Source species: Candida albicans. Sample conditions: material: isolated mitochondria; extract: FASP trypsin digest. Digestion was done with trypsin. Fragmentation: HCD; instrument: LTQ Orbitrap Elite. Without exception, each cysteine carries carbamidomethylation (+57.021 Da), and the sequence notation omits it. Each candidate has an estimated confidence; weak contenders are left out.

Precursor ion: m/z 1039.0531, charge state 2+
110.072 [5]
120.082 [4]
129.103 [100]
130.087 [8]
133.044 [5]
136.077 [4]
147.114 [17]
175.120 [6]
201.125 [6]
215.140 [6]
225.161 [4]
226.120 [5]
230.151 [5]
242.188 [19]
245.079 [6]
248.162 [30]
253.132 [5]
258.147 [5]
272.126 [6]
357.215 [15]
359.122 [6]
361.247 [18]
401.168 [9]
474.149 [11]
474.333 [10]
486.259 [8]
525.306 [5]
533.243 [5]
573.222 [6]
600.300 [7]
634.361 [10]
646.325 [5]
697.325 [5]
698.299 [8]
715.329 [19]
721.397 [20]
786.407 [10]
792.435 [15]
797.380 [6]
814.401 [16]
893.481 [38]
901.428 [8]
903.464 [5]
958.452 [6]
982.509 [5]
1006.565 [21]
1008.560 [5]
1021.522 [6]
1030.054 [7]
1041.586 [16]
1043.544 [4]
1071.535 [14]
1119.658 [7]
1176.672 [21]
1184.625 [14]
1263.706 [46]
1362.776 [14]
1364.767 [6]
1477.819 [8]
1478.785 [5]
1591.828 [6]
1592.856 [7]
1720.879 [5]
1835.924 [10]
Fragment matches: 129.103 -> y1-H2O | 1263.706 -> y12 | 893.481 -> y8 | 248.162 -> y2 | 1006.565 -> y9 | 1176.672 -> y11 | 721.397 -> y6 | 715.329 -> b6 | 242.188 -> b2 | 361.247 -> y3 | 147.114 -> y1 | 814.401 -> b7 | 792.435 -> y7 | 357.215 -> b3 | 1071.535 -> b10 | 1362.776 -> y13 | 1184.625 -> b11 | 474.149 -> int. DEND | 786.407 -> a7 | 474.333 -> y4 | 634.361 -> y5 | 1835.924 -> y17 | 130.087 -> y1-NH3 | 901.428 -> b8 | 698.299 -> b6-NH3 | 1477.819 -> y14 | 486.259 -> b4 | 1119.658 -> y10 | 1030.054 -> precursor-H2O^2 | 600.300 -> b5 | 1591.828 -> y15 | 797.380 -> b7-NH3 | 958.452 -> b9 | 359.122 -> int. DEN | 245.079 -> int. DE | 215.140 -> int. IT | 230.151 -> y2-H2O | 1720.879 -> y16 | 258.147 -> int. SGL | 697.325 -> b6-H2O | 982.509 -> y18^2 | 133.044 -> imm C(cam) | 225.161 -> b2-NH3 | 1043.544 -> a10
Best hit: LKDENDVSGLITASCLLTK 0.99
PTMs: only the fixed ones
Monoisotopic mass: 2076.0773 Da
Precursor error: +6.9 ppm
Matched intensity: 84%
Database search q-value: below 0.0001
Taxon: Candida albicans